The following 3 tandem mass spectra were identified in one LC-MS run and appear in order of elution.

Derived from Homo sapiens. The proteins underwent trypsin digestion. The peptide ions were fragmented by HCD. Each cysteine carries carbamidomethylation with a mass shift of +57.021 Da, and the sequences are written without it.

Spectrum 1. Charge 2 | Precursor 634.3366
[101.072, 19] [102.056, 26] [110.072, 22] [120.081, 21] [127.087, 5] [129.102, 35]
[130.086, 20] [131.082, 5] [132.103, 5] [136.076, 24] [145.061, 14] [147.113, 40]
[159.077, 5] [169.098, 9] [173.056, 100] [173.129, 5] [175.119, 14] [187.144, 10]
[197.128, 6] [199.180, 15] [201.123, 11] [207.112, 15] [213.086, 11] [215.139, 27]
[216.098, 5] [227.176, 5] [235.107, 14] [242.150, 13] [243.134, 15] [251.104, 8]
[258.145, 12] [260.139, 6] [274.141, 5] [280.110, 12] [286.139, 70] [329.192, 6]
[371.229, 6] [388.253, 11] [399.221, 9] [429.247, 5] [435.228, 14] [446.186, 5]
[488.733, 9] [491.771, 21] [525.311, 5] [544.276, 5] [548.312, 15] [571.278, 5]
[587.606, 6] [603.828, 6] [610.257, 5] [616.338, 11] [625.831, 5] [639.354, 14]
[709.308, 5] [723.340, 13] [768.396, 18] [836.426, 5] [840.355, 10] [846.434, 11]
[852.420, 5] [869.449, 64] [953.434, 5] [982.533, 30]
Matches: {"[+43.0058]-ELLTENHQLK": "99%"}
Fragment annotation:
147.113  y(1)
388.253  y(3)
525.311  y(4)
639.354  y(5)
768.396  y(6)
869.449  y(7)
435.228  y(7)++
982.533  y(8)
491.771  y(8)++
548.312  y(9)++
173.056  b(1)
286.139  b(2)
399.221  b(3)
129.102  y(1)-H2O
130.086  y(1)-NH3
852.420  y(7)-NH3
145.061  a(1)
258.145  a(2)
371.229  a(3)
625.831  precursor-NH3++
187.144  internal LT-CO
197.128  internal LT-H2O
199.180  internal LL-CO
215.139  internal LT
227.176  internal LL
242.150  internal QL
101.072  imm. Q
102.056  imm. E
110.072  imm. H

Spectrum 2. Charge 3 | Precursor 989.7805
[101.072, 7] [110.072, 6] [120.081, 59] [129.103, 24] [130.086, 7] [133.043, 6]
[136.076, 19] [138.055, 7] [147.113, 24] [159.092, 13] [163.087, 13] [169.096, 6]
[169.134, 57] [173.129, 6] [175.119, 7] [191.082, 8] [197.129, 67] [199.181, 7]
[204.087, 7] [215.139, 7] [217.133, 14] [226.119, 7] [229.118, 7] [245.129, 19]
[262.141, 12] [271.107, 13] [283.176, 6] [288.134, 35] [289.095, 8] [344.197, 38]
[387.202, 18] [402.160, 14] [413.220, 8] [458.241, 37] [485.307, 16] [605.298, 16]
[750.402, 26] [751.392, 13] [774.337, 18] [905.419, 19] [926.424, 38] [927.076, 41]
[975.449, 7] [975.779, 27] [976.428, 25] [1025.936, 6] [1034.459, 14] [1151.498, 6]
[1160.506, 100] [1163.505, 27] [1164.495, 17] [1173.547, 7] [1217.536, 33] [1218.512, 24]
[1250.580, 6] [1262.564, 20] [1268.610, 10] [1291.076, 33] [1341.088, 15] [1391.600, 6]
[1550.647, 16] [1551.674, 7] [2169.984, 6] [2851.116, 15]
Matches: {"[+43.0058]-FPVFNPATEEELCQVEEGDKEDVDK": "99%"}
Fragment annotation:
147.113  y(1)
262.141  y(2)
905.419  y(8)
1034.459  y(9)
1163.505  y(10)
1262.564  y(11)
1550.647  y(13)
1025.936  y(17)++
1160.506  y(20)++
1217.536  y(21)++
1291.076  y(22)++
926.424  y(24)+++
191.082  b(1)
288.134  b(2)
387.202  b(3)
129.103  y(1)-H2O
130.086  y(1)-NH3
1151.498  y(20)-H2O++
163.087  a(1)
344.197  internal PVF
458.241  internal PVFN
101.072  imm. Q
120.081  imm. F
133.043  imm. C(cam)

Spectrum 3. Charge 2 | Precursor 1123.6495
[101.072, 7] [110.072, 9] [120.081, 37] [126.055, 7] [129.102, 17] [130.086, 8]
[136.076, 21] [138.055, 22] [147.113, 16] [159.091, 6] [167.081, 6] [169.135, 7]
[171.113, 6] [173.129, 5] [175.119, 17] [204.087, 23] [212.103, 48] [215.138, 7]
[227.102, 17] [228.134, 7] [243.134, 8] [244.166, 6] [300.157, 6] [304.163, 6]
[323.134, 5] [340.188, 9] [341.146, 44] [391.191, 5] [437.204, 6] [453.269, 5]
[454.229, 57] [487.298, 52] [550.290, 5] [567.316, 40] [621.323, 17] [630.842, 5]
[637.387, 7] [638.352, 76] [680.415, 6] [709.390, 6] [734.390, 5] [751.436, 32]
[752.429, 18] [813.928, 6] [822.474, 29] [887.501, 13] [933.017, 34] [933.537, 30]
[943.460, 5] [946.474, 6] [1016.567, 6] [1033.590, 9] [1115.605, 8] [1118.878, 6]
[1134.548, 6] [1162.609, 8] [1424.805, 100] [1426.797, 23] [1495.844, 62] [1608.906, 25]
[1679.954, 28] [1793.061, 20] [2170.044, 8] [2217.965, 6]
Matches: {"NPEILAIAPVLLDALTDPSRK": "99%"}
Fragment annotation:
147.113  y(1)
487.298  y(4)
887.501  y(8)
1115.605  y(10)
1424.805  y(13)
1495.844  y(14)
1679.954  y(16)
1793.061  y(17)
212.103  b(2)
341.146  b(3)
454.229  b(4)
567.316  b(5)
638.352  b(6)
751.436  b(7)
822.474  b(8)
129.102  y(1)-H2O
130.086  y(1)-NH3
323.134  b(3)-H2O
437.204  b(4)-NH3
550.290  b(5)-NH3
621.323  b(6)-NH3
215.138  internal LT
227.102  internal PE
243.134  internal EI
300.157  internal LDA
340.188  internal PEI
453.269  internal PEIL